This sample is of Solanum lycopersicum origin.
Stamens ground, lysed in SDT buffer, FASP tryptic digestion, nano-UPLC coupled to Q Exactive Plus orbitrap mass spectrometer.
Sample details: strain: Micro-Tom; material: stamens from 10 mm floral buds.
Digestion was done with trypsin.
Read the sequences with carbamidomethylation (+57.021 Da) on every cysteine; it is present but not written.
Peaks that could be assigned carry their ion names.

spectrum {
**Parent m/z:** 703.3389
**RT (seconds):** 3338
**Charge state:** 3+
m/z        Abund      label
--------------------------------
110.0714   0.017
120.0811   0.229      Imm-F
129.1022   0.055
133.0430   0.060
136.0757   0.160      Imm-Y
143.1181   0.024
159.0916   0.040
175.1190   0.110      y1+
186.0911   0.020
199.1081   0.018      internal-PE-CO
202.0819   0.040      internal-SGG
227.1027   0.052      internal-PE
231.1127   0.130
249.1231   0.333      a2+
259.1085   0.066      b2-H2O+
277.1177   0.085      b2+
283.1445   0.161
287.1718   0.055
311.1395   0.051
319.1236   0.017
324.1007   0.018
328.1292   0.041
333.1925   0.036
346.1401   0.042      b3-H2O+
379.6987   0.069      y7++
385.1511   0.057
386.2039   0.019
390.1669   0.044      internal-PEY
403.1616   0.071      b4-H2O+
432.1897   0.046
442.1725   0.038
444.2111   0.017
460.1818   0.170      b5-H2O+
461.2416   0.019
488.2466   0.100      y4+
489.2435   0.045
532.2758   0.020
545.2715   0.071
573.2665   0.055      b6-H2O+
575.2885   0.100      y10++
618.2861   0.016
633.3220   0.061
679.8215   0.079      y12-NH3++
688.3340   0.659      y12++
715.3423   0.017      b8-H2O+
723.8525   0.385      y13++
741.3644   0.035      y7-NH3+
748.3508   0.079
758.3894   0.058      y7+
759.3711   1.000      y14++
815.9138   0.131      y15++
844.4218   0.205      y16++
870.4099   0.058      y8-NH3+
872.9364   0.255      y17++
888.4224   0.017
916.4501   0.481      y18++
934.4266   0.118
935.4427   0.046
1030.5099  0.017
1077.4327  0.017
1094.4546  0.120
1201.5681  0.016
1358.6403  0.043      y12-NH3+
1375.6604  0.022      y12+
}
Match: EFSGGIAAPEYVEGGRPSER
Match probability: 99%
Molecular formula: C91H138N26O32; Precursor error: -1.0 ppm; Share of listed intensity explained: 77%; Backbone bonds with an ion: 11 of 19; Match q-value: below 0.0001; From protein: Hyaluronan/mRNA-binding protein domain-containing protein (LOC101255921, A0A3Q7EJL3); Species: Solanum lycopersicum; Precursor neutral mass: 2106.995 Da
Probably co-isolated: FYCWDTAGQEK [z=2] - b2+ (311.1395) | y5+ (532.2758) | y6+ (633.3220) | y7+ (748.3508) | y8+ (934.4266) | y9+ (1094.4546)